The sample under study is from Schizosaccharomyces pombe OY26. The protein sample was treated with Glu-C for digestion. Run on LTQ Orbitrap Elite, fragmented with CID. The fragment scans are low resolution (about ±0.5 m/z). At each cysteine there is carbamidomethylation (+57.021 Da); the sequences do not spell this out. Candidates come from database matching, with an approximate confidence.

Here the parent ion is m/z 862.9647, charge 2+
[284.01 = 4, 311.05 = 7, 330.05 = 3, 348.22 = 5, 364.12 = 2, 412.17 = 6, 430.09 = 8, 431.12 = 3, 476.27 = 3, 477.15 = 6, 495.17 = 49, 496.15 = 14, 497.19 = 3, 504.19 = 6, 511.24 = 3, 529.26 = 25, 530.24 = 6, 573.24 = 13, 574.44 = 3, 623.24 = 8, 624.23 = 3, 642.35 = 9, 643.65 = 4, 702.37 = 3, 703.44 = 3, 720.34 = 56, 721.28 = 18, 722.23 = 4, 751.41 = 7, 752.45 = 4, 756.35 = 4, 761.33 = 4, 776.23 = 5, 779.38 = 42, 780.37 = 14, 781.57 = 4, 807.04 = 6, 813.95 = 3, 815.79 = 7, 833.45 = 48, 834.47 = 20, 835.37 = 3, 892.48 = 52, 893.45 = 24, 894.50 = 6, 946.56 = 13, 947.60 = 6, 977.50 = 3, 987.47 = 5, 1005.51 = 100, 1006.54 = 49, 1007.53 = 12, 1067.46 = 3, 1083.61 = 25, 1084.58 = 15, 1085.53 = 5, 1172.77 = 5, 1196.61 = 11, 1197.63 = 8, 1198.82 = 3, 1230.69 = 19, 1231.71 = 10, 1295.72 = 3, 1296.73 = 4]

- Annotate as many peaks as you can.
  284.01 -> b3-H2O | 311.05 -> y2 | 412.17 -> b4-H2O | 430.09 -> b4 | 431.12 -> b4 13C | 477.15 -> y4-H2O | 495.17 -> y4 | 496.15 -> y4 13C | 511.24 -> b5-H2O | 529.26 -> b5 | 530.24 -> b5 13C | 623.24 -> y5 | 642.35 -> b6 | 702.37 -> y6-H2O | 720.34 -> y6 | 721.28 -> y6 13C | 751.41 -> a7 | 761.33 -> b7-H2O | 779.38 -> b7 | 780.37 -> b7 13C | 833.45 -> y7 | 834.47 -> y7 13C | 892.48 -> b8 | 893.45 -> b8 13C | 946.56 -> y8 | 947.60 -> y8 13C | 987.47 -> b9-H2O | 1005.51 -> b9 | 1006.54 -> b9 13C | 1083.61 -> y9 | 1196.61 -> y10 | 1197.63 -> y10 13C | 1230.69 -> b11 | 1231.71 -> b11 13C | 1295.72 -> y11

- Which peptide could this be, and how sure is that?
  (ac)-ATSQVLHILPKPSYE
Match confidence: 0.99
Other contenders: nothing close

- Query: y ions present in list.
  y2, y4, y5, y6, y7, y8, y9, y10 and y11.